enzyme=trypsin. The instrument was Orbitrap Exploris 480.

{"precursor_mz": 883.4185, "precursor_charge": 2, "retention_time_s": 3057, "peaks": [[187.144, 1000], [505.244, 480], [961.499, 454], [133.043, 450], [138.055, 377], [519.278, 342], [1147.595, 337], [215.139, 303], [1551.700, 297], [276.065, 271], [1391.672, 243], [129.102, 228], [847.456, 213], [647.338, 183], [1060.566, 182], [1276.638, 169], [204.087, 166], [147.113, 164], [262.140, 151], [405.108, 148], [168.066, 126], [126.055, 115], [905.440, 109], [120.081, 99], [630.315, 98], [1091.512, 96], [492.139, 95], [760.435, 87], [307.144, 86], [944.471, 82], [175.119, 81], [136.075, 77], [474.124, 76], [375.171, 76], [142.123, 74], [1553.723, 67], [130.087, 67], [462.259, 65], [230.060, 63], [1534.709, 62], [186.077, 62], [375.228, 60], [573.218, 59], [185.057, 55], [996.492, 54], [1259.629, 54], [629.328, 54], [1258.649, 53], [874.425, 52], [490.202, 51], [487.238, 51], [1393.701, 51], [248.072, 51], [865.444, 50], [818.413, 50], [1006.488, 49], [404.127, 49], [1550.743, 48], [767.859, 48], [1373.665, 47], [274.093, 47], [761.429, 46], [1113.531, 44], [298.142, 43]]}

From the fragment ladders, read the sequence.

Precursor m/z 883.4185, charge 2+, neutral mass 1764.822 Da.

y ions in order from the C-terminus, measured from water plus a proton (19.018):
y1 147.113: +128.095 = K
y2 262.140: +115.027 = D
y3 375.228: +113.088 = L/I
y4 462.259: +87.031 = S
y5 519.278: +57.019 = G
y6 647.338: +128.060 = Q
y7 760.435: +113.097 = L/I
y8 847.456: +87.021 = S
y9 961.499: +114.043 = N
y10 1060.566: +99.067 = V
y11 1147.595: +87.029 = S
y12 1276.638: +129.043 = possibly E
y13 1391.672: +115.034 = D
y14 1551.700: +160.028 = C(+57.02)
What is left from the last y ion to MH+: 214.13 = a gap consistent with L/I + T

b series, read from the N-terminus, starting from a proton (1.007):
b2 215.139: +214.132 = a gap consistent with L/I + T
b3 375.171: +160.032 = C(+57.02)
b4 490.202: +115.031 = D

The steps fix [214.132]C(cam)D[129.043]SVNSLQGSLDK, where a mass stands for residues that they leave open. L is written for L/I.

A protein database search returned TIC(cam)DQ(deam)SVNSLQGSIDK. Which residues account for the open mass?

214.132 = TI (calculated 214.132)
129.043 = Q(deam) (calculated 129.043)
The whole peptide comes to 1764.820 Da, against 1764.822 measured.

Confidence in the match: 99%
Fragment assignments: 129.102 y_1-H2O, 130.087 y_1-NH3, 133.043 Imm-C(cam), 147.113 y_1, 187.144 a_2, 215.139 b_2, 248.072 int. C(cam)D-CO, 262.140 y_2, 276.065 int. C(cam)D, 375.171 b_3, 375.228 y_3, 405.108 int. C(cam)DQ(deam), 462.259 y_4, 490.202 b_4, 492.139 int. C(cam)DQ(deam)S, 519.278 y_5, 629.328 y_6-H2O, 630.315 y_6-NH3, 647.338 y_6, 760.435 y_7, 847.456 y_8, 874.425 prec-H2O 2+, 944.471 y_9-NH3, 961.499 y_9, 1060.566 y_10, 1147.595 y_11, 1258.649 y_12-H2O, 1259.629 y_12-NH3, 1276.638 y_12, 1373.665 y_13-H2O, 1391.672 y_13, 1551.700 y_14